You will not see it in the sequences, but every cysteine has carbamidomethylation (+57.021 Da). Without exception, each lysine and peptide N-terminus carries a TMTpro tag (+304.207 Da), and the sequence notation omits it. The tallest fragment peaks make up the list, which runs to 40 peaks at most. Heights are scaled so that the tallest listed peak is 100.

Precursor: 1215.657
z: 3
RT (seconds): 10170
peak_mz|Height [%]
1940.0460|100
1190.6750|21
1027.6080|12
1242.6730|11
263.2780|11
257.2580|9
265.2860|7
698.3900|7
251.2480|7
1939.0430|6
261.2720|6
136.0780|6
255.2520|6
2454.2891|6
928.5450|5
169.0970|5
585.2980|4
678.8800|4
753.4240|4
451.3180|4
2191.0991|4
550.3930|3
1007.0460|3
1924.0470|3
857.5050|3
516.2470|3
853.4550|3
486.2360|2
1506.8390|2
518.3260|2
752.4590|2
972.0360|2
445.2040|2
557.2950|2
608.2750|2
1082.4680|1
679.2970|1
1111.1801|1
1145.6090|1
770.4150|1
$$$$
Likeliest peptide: NVPEIAVYPAFEAPPQYVLPTYEMAVK
Confidence in the match: fairly high, 90%
Chemical formula: C160[13C]14H264N32[15N]4O46S
Intensity explained: 68%
Cleavages seen: 11 of 26
Observed mass: 3643.949 Da
Order not fixed by the main ion series: N1-V2, P3-I5, P9-A13, P14-L19, T21-E23, M24-A25
Matched peaks: 136.0780 = immonium Y, 169.0970 = int. PA, 445.2040 = int. PAFE, 451.3180 = y1, 486.2360 = int. PPQY, 516.2470 = int. PAFEA, 518.3260 = b2, 550.3930 = y2, 585.2980 = int. PPQYV, 698.3900 = int. PPQYVL, 752.4590 = y4, 857.5050 = b5, 928.5450 = b6, 1027.6080 = b7, 1145.6090 = y7, 1190.6750 = b8, 1242.6730 = y8, 1940.0460 = y14

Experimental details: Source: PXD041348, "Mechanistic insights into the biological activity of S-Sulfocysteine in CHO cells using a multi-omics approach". Species: Cricetulus griseus. Experimental condition: run type: fraction series; strain: CHO-K1 GS; material: cells; extract: tryptic peptides, high pH reversed-phase fraction; fraction: fraction 3. Digest: trypsin. Tandem mass spectra were obtained on timsTOF Pro.